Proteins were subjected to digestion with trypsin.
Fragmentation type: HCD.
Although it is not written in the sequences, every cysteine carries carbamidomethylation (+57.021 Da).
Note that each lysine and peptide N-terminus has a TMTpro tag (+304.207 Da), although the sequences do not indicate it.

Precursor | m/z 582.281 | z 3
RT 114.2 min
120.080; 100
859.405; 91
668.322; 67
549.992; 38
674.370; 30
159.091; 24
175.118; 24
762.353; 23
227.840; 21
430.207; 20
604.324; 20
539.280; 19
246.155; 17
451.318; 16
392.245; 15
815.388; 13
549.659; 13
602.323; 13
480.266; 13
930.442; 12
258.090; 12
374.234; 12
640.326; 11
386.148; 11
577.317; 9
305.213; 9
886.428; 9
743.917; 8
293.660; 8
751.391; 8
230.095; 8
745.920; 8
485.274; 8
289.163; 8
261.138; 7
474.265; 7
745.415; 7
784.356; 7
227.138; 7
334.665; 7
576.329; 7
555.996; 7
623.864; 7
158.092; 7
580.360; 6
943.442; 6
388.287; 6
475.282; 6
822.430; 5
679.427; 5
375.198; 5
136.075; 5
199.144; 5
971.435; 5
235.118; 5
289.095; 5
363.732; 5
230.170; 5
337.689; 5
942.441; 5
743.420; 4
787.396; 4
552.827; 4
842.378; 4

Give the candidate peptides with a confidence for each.
SM(ox)EFAPCQVEAR
P(correct): 99%

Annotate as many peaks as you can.
imm F	120.080
y7+	859.405
b3+	668.322
y1+	175.118
y6+	762.353
y7++	430.207
b3-CH4SO+	604.324
b2+	539.280
y2+	246.155
b1+	392.245
b4+	815.388
y5+	602.323
y8+	930.442
internal PC	258.090
a3+	640.326
internal PCQ	386.148
intact tag	305.213
b5+	886.428
b4-CH4SO+	751.391
internal PC-CO	230.095
y4+	474.265
y1-NH3+	158.092
b2-CH4SO+	475.282
b5-CH4SO+	822.430
y3+	375.198
internal CQ	289.095
a4+	787.396
y7-NH3+	842.378

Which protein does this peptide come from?
Nuclear pore membrane glycoprotein 210 (NUP210, Q8TEM1), residues 537 to 548.

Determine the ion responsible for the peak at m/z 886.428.
What appears at m/z 886.428 is b5+, namely the first 5 residues (SMEFA), charge 1+.

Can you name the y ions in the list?
y1, y2, y3, y4, y5, y6, y7 and y8.

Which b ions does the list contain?
b1, b2, b3, b4 and b5.